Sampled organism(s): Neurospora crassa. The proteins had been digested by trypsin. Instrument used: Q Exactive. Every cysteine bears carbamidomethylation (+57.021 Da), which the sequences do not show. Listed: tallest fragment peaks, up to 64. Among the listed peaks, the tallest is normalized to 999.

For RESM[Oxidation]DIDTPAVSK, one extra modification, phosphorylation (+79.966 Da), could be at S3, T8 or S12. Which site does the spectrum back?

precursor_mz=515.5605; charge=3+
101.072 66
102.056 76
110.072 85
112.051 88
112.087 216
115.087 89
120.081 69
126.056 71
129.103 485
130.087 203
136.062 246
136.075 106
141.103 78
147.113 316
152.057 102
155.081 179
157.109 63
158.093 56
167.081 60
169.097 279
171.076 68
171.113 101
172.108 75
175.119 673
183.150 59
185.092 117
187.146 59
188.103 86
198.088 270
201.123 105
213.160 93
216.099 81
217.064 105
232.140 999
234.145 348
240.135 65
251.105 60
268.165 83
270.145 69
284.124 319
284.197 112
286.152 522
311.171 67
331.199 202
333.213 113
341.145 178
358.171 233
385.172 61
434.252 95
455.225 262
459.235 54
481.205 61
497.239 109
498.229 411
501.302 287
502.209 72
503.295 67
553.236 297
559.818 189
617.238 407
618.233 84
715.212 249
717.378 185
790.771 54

The modification must be on S3, not on T8, to fit b5 at 715.212 and y7 at 717.378. S3, not S12, is consistent with y2 at 234.145, y5 at 501.302 and b5 at 715.212. Assigned site S3: RES[Phospho]M[Oxidation]DIDTPAVSK.

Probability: 99%
Matched peaks: y1 (147.113), y2 (234.145), y3 (333.213), y5 (501.302), y7 (717.378), b2 (286.152), b5 (715.212), y1-H2O (129.103), y1-NH3 (130.087), b4-H3PO4 (502.209), b5-H3PO4 (617.238), int. PAV (268.165), int. TPA (270.145), int. DTPA (385.172), imm(E) (102.056), imm(R-NH3) (112.087)